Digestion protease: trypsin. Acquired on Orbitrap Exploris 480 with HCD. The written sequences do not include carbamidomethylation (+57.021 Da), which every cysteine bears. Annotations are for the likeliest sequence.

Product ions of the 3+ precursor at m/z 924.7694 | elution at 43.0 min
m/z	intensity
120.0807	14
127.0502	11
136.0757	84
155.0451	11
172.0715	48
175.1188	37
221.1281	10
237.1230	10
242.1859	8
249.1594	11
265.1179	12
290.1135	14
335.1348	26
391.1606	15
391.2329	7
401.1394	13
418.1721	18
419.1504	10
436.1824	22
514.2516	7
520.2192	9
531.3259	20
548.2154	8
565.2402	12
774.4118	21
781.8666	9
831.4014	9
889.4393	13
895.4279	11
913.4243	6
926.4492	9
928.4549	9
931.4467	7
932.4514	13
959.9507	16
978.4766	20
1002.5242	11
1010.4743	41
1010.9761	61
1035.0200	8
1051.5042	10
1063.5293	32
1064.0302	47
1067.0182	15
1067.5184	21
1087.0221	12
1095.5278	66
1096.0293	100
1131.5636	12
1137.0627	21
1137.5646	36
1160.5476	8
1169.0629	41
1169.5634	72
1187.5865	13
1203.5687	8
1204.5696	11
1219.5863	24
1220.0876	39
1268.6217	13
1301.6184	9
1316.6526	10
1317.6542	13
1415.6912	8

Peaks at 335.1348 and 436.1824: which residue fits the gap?
The distance between the peaks is 101.0476, which fits the residue mass of threonine (T), 101.0477.

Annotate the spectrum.
1096.0293: y18²⁺+i
136.0757: imm(Y)
1169.5634: y19²⁺+i
1095.5278: y18²⁺
1010.9761: y16²⁺+i
172.0715: b2
1064.0302: y18-CH4SO²⁺+i
1010.4743: y16²⁺
1169.0629: y19²⁺
1220.0876: y20²⁺+i
175.1188: y1
1137.5646: y19-CH4SO²⁺+i
1063.5293: y18-CH4SO²⁺
335.1348: b3
1219.5863: y20²⁺
436.1824: b4
1067.5184: y17²⁺+i
774.4118: y6
1137.0627: y19-CH4SO²⁺
531.3259: y4
978.4766: y16-CH4SO²⁺
418.1721: b4-H2O
959.9507: y15²⁺
1067.0182: y17²⁺
120.0807: imm(F)
1187.5865: y20-CH4SO²⁺
889.4393: y7
1268.6217: y10
1131.5636: y9
565.2402: b5-H2O
265.1179: internal YT
1087.0221: y18-NH3²⁺
1002.5242: y8
895.4279: y14²⁺
155.0451: b2-NH3
237.1230: internal YT-CO
781.8666: y12²⁺
831.4014: y13²⁺
1160.5476: y19-NH3²⁺
1415.6912: y11
1035.0200: y17-CH4SO²⁺
242.1859: internal KI

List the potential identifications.
GNYTFGLTEQVM[Oxidation]FHEIDQDKIDR
Confidence: high, 99%

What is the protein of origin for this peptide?
Large ribosomal subunit protein uL5 (rplE, A0A2A2UIN3, Streptomyces albidoflavus), residues 131 to 153.

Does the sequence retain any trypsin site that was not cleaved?
The peptide has 1, after K20.